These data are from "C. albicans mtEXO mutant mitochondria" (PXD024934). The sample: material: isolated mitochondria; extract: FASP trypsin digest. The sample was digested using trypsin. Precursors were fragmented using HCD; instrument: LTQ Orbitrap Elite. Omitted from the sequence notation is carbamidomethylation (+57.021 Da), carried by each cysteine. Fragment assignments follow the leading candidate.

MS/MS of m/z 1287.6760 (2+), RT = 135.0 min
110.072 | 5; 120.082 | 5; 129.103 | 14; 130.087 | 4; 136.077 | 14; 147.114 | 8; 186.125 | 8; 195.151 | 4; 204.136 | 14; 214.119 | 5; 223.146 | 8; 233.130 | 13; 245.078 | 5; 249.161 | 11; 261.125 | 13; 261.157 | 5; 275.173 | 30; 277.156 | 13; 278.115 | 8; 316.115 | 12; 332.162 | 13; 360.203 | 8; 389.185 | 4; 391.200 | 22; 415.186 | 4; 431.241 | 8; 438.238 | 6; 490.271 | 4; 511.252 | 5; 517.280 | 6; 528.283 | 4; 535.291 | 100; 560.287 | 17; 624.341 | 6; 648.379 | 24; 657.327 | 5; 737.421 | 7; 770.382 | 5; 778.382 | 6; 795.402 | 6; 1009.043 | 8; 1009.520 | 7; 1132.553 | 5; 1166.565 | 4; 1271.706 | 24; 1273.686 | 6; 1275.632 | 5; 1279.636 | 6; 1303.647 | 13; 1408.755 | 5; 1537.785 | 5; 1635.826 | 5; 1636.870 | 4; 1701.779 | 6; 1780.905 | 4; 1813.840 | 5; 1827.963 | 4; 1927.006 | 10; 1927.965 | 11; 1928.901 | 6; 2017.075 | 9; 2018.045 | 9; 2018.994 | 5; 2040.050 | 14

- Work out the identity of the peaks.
  110.072 [imm H] | 120.082 [imm F] | 129.103 [y1-H2O] | 130.087 [y1-NH3] | 136.077 [imm Y] | 147.114 [y1] | 186.125 [y2-H2O] | 204.136 [y2] | 214.119 [internal NV] | 233.130 [internal PY-CO] | 249.161 [a2] | 261.125 [internal PY] | 275.173 [y3] | 277.156 [b2] | 278.115 [internal YN] | 332.162 [internal PYA] | 389.185 [internal PYAG] | 391.200 [b3] | 438.238 [y4] | 490.271 [b4] | 511.252 [internal PGGGEI] | 535.291 [y5] | 648.379 [y6] | 778.382 [b7-NH3] | 795.402 [b7] | 1166.565 [b10] | 1271.706 [y13] | 1303.647 [b11] | 1408.755 [y14] | 1537.785 [y15] | 1927.006 [y18] | 2040.050 [b19]

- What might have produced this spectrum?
  IYNVTGFLEEHPGGGEIILPYAGK 99%

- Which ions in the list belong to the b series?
  b2, b3, b4, b7, b10, b11 and b19.